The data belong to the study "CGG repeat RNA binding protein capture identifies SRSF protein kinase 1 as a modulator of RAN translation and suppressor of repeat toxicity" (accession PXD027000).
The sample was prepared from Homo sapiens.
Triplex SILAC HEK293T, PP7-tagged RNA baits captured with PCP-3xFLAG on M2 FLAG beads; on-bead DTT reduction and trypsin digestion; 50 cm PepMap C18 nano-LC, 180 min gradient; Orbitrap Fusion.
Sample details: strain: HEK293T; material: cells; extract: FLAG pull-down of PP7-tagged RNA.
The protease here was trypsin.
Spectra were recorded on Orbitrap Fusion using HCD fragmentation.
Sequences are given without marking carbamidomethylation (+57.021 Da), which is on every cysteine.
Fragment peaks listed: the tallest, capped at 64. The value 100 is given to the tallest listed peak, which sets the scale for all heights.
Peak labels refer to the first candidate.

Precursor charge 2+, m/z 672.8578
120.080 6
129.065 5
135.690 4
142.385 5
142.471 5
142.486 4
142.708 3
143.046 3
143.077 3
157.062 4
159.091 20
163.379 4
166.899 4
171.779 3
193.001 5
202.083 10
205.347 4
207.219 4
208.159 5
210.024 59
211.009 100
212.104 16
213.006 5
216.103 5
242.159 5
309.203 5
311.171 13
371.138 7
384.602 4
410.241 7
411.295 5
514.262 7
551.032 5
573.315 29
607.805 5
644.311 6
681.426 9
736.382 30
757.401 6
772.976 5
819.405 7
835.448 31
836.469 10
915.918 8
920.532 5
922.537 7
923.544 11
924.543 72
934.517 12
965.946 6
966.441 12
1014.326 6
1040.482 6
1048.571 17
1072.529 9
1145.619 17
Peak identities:
| m/z | ion |
|---|---|
| 129.065 | b2 |
| 208.159 | y2 |
| 309.203 | y3 |
| 311.171 | internal-PNV |
| 410.241 | internal-PNVV |
| 573.315 | y5 |
| 736.382 | y6 |
| 835.448 | y7 |
| 934.517 | y8 |
| 1048.571 | y9 |
| 1145.619 | y10 |
Rank 1: GAAPNVVYTYTGK[+4.0251] (prob. 0.99)
Chemical formula: C61H89[2H]4N15O19
Calculated mass: 1343.7023 Da
Mass error: -0.9 ppm
Cleavages seen: 9 of 12
Protein match: Cleavage and polyadenylation specificity factor subunit 6 (CPSF6, Q16630)
Position in protein: 67-79
Protein's organism: Homo sapiens
Residues whose order the peaks leave open: G1-A2, T9-Y10, G12-K13